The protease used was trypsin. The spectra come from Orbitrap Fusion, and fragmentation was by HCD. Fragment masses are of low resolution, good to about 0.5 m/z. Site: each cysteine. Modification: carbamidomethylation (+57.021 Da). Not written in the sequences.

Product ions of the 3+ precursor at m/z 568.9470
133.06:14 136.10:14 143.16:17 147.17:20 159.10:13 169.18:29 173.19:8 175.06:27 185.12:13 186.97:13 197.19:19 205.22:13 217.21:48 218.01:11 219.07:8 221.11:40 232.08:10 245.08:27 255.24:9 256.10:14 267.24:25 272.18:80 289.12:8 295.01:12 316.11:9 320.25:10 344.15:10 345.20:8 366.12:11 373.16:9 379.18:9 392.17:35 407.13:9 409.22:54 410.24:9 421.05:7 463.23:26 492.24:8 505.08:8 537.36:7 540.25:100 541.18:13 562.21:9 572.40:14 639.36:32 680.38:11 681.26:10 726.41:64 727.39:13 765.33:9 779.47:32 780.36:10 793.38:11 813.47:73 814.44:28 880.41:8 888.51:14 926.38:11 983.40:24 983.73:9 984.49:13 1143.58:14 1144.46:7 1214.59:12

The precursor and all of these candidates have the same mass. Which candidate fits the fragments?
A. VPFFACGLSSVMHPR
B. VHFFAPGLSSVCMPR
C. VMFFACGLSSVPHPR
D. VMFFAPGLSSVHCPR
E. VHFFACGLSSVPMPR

A
Matched fragment ions of the b and y series: 22 for A, 4 for B, 8 for C, 3 for D and 5 for E.

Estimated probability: 0.99
Peak assignments: 540.25 (y4), 272.18 (y2), 813.47 (y7), 726.41 (y6), 409.22 (y3), 639.36 (y5), 779.47 (b7), 169.18 (a2), 814.44 (y7 13C), 175.06 (y1), 463.23 (a4), 983.40 (y9), 197.19 (b2), 572.40 (y10++), 1143.58 (y10), 727.39 (y6 13C), 541.18 (y4 13C), 205.22 (y3++), 1214.59 (y11), 926.38 (y8), 320.25 (y5++), 344.15 (b3), 780.36 (b7 13C), 407.13 (y7++), 410.24 (y3 13C), 492.24 (y9++), 1144.46 (y10 13C)